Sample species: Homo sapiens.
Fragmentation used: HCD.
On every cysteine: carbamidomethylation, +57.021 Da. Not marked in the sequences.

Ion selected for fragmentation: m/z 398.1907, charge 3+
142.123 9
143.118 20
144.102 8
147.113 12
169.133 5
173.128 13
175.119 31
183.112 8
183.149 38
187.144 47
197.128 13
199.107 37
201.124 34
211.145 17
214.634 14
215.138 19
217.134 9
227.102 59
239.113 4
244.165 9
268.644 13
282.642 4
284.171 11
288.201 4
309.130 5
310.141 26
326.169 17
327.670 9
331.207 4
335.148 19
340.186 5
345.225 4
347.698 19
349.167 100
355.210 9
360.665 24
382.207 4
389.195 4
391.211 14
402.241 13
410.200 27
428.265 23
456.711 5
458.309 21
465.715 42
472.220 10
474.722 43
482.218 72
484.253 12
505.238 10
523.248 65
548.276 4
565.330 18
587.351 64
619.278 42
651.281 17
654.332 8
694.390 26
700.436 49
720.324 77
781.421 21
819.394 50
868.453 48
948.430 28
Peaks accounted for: 175.12 (y1) | 217.13 (a2) | 310.14 (y4²⁺) | 326.17 (internal PEV) | 335.15 (y2) | 349.17 (y8³⁺) | 360.67 (y5²⁺) | 410.20 (y6²⁺) | 465.72 (y7-H2O²⁺) | 474.72 (y7²⁺) | 482.22 (y3) | 523.25 (y8²⁺) | 619.28 (y4) | 720.32 (y5) | 819.39 (y6) | 948.43 (y7)
Plausible peptides:
  FPEVTHFCR | 0.99
Modifications: only the fixed ones; Elemental formula: C54H77N15O14S; Error: +0.6 ppm; Matched intensity: 45%; Backbone bonds with an ion: 8 of 8; Protein match: Rho-related GTP-binding protein RhoF (RHOF, Q9HBH0); Location: 114-122